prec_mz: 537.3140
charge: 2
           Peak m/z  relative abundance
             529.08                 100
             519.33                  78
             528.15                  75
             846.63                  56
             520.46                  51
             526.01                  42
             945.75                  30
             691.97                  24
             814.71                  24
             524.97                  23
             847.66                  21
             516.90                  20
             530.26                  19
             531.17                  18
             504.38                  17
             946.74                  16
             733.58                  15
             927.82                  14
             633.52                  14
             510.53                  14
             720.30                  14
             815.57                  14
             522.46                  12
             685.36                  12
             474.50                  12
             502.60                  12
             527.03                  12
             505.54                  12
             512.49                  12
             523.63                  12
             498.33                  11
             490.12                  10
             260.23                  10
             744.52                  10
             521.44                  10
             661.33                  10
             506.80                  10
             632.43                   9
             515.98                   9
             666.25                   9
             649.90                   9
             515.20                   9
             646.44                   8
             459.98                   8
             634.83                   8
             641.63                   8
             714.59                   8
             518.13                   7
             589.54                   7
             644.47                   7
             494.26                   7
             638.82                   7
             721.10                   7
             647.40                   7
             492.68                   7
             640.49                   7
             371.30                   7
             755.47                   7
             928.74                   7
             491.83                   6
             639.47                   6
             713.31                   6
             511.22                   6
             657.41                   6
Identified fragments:
260.23 → y2 +LK
504.38 → y4 +DE
632.43 → y5 +Q
733.58 → y6 +T
846.63 → y7 +L
945.75 → y8 +V
814.71 → b7
927.82 → b8 +L
371.30 → y3-H2O
528.15 → p-H2O++
815.57 → b7 iso1
847.66 → y7 iso1
946.74 → y8 iso1
First choice: KVLTQDELK
Assignment confidence: very strong
Precursor error: +0.6 ppm; Matched intensity: 29%; Bond coverage: 7 of 8; Specificity: one end was not made by the enzyme; Residues whose order the peaks leave open: D6-E7

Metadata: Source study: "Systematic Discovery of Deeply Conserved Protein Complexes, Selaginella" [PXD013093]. The specimen is from Selaginella moellendorffii. Sample details: run type: fraction series; material: green tissue; extract: native protein extract, size exclusion chromatography; fraction: SEC fraction 26. Peptides were generated by digestion with trypsin. Acquisition instrument: Orbitrap Fusion Lumos. MS2 resolution: low (0.5 m/z tolerance).